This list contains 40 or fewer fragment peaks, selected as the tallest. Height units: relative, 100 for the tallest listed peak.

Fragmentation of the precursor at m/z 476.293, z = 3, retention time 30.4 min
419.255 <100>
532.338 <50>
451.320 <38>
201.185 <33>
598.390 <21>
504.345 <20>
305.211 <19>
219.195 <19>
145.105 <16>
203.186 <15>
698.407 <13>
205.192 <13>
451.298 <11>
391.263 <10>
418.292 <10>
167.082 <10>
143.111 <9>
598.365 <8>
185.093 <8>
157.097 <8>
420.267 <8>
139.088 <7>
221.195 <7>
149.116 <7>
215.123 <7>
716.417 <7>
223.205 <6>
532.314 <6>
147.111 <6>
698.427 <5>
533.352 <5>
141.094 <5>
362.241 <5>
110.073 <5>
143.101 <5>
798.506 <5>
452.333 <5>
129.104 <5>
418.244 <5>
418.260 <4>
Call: [iTRAQ8plex]-NLPSLFK[iTRAQ8plex] [high, 90%]
Chemical formula: C53[13C]14H111N15[15N]2O16 | Share of listed intensity explained: 57% | Backbone bonds with an ion: 6 of 6 | From protein: Importin N-terminal domain-containing protein (XPO5, A0ABI7ZAZ4) | Position in protein: 1175-1181
Assignments: b1 (419.255); b2 (532.338); y1 (451.320); y2 (598.390); a2 (504.345); cleaved tag (305.211); b4-H2O (698.407); a1 (391.263); PS-H2O internal (167.082); PS internal (185.093); PS-CO internal (157.097); b4 (716.417); y4 (798.506)

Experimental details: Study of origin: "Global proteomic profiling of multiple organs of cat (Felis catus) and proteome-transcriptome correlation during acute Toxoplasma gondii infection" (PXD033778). Species sampled: Felis catus. Experimental condition: time: 7 days post-infection. Digestion protease: trypsin. Recorded on TripleTOF 5600.